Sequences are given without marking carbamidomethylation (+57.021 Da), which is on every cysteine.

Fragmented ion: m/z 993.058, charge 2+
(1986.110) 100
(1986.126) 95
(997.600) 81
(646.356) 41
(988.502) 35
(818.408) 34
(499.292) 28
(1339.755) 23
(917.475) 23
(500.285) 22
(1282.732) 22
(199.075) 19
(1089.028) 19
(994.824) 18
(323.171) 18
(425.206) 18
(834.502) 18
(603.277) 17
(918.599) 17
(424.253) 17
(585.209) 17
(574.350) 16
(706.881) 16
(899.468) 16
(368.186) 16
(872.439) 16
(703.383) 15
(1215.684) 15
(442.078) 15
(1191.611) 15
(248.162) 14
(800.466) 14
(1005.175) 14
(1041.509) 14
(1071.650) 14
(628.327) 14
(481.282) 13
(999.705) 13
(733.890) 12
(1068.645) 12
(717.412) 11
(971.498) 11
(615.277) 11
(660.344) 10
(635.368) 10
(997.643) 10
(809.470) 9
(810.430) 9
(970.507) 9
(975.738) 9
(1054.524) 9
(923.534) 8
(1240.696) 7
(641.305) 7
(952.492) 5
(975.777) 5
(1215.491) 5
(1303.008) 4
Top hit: GGSALLFGN[+0.9840]VAPGGIVNLVTK
Assignment confidence: very likely, 90%
Chemical formula: C90H149N23O27
Monoisotopic mass: 1984.0993 Da
Backbone bonds with an ion: 9 of 20
Neutral mass: 1984.101 Da
Residues the ladder does not order: G1-L5, P12-V16, N17-V19, T20-K21
Identified fragments: y2 248.162, b5-H2O 368.186, internal PGGIV 424.253, b6-H2O 481.282, b6 499.292, y5 574.350, b7 646.356, b8 703.383, y16^2 800.466, b9 818.408, b10-H2O 899.468, b10 917.475, b11-H2O 970.507, b11-NH3 971.498, b11 988.502, y10 997.600, y11 1068.645, y13 1282.732, y14 1339.755

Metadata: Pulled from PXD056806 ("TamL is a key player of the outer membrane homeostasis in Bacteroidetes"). The biological material was derived from Flavobacterium johnsoniae. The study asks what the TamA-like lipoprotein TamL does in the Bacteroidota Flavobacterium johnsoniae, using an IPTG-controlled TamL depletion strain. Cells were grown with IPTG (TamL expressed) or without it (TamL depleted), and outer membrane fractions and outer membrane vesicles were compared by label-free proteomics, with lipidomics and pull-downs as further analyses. Experimental condition: medium: CYE medium. Proteins were proteolysed with trypsin. The mass spectrometer used for acquisition was timsTOF Pro.